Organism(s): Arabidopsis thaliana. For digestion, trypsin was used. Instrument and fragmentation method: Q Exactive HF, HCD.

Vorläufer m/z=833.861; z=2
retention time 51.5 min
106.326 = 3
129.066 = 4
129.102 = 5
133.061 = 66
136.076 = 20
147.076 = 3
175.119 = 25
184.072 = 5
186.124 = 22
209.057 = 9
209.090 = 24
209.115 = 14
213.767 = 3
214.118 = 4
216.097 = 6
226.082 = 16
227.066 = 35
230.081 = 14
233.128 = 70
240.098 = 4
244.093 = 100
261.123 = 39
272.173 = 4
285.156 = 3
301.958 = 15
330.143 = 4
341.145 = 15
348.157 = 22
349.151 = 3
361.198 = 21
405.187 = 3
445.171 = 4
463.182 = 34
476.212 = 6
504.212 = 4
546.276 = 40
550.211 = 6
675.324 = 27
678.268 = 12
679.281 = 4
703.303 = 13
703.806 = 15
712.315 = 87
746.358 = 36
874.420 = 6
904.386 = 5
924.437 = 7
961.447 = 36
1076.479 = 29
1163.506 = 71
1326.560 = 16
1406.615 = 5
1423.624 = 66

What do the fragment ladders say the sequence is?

The precursor has m/z 833.861 and charge 2+, which gives a neutral mass of 1665.707 Da.

The y ladder begins at 19.018 (water plus a proton) and is read from the C-terminus:
y1 175.119: +156.101 = R
y2 361.198: +186.079 = W
y4 546.276: +185.078 = possibly A + N, or G + Q
y5 675.324: +129.048 = E
y6 746.358: +71.034 = A
y7 874.420: +128.062 = Q
y8 961.447: +87.027 = S
y9 1076.479: +115.032 = D
y10 1163.506: +87.027 = S
y11 1326.560: +163.054 = Y
y12 1423.624: +97.064 = P
MH+ minus the last y ion: 243.09 = possibly D + Q, or E + N, or G + W

Reading from the N-terminal end, the b series starts at a proton (1.007):
b2 244.093: +243.086 = possibly D + Q, or E + N, or G + W
b3 341.145: +97.052 = P
b4 504.212: +163.067 = Y

So far the sequence reads [243.086]PYSDSQAE[185.078]WR, with masses in place of the unread parts.

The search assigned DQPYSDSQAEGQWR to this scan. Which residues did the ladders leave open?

The gap of 243.086 is DQ, calculated 243.086.
The gap of 185.078 is GQ, calculated 185.080.
The peptide's calculated mass is 1665.702 Da.

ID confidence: confident, 99%
Fragment ions: Imm-Y = 136.076, y(1)+ = 175.119, a(2)+ = 216.097, b(2)-H2O+ = 226.082, b(2)-NH3+ = 227.066, int. PY-CO = 233.128, b(2)+ = 244.093, int. PY = 261.123, int. PYS-H2O = 330.143, b(3)+ = 341.145, int. PYS = 348.157, y(2)+ = 361.198, int. PYSD = 463.182, a(4)+ = 476.212, b(4)+ = 504.212, y(4)+ = 546.276, int. PYSDS = 550.211, y(5)+ = 675.324, y(12)-NH3++ = 703.806, y(12)++ = 712.315, y(6)+ = 746.358, y(7)+ = 874.420, y(8)+ = 961.447, y(9)+ = 1076.479, y(10)+ = 1163.506, y(11)+ = 1326.560, y(12)+ = 1423.624